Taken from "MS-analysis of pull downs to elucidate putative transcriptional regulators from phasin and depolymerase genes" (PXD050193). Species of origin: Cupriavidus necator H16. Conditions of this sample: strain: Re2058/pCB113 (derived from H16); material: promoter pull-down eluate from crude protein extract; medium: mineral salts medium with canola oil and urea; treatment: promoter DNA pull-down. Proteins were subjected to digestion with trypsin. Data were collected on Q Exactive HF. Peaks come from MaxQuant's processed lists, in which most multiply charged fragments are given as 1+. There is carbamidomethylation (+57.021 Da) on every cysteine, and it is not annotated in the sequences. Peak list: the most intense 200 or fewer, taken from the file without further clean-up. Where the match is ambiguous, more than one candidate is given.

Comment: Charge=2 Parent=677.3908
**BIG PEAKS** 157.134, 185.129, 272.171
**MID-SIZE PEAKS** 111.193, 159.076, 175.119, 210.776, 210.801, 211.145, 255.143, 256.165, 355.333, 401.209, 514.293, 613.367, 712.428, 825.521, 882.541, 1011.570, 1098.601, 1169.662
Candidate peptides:
1) ALASEGLVVIEPR (prob. 99%)
Elemental formula: C60H104N16O19; Error: +0.5 ppm; Intensity explained: 84%; Cleavages seen: 11 of 12; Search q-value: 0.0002; Protein match: Transcriptional regulator (H16_B1876, Q0K016); Location: 68-80; Species: Cupriavidus necator; Neutral mass: 1352.767 Da; Stretches of unproven order: A1-L2
Peaks accounted for:
- y1, 175.119
- y2, 272.171
- y3, 401.209
- y4, 514.293
- y5, 613.367
- y6, 712.428
- y7, 825.521
- y8, 882.541
- y9, 1011.570
- y10, 1098.601
- y11, 1169.662
- b2, 185.129
- b3, 256.165
- y2-NH3, 255.143
- a2, 157.134
- int. AS, 159.076